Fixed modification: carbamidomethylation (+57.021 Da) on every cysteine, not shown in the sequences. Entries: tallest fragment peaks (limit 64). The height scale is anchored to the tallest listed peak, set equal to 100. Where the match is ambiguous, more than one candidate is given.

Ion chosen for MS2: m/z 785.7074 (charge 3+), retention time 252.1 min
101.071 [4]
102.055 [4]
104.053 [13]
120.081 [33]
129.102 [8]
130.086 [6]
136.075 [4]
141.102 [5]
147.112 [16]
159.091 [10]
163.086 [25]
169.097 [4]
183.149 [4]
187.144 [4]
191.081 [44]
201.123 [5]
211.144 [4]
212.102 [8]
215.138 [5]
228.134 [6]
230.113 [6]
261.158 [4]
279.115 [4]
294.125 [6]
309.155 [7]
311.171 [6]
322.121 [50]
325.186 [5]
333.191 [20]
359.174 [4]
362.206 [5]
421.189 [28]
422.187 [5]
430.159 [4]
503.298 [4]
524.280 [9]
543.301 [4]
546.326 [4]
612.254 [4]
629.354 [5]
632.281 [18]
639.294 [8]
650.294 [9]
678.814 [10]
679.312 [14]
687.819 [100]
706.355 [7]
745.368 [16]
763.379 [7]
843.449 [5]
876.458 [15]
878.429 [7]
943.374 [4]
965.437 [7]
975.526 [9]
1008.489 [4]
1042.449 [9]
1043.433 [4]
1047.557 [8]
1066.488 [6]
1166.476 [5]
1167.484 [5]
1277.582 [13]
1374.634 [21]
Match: (+43.01)-FMVQTIFAPPNTSDMEAVWK
P(correct): 99%
Could also be: none
Mods: carbamylation on the N-terminus; Formula: C107H159N25O31S2; Mass error: -3.0 ppm; Intensity explained: 80%; Bonds covered: 12 of 19
Assignments: imm Q (101.071), imm E (102.055), imm M (104.053), imm F (120.081), y1-H2O (129.102), y1-NH3 (130.086), internal AP-CO (141.102), y1 (147.112), imm W (159.091), a1 (163.086), internal AP (169.097), internal TI-CO (187.144), b1 (191.081), internal PN (212.102), internal TI (215.138), internal VQ (228.134), internal QT (230.113), internal IF (261.158), a2 (294.125), internal PPN (309.155), b2 (322.121), y2 (333.191), internal MVQ (359.174), internal TIF (362.206), b3 (421.189), y4 (503.298), b5-H2O (632.281), y11 2+ (639.294), b5 (650.294), y12-H2O 2+ (678.814), y12-NH3 2+ (679.312), y12 2+ (687.819), b6-H2O (745.368), b6 (763.379), y8 (965.437), y18-H2O 2+ (1008.489), y9 (1066.488), y11 (1277.582), y12 (1374.634)

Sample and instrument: The sample is from Homo sapiens. Cleavage enzyme: trypsin. MS2 fragmentation method: HCD.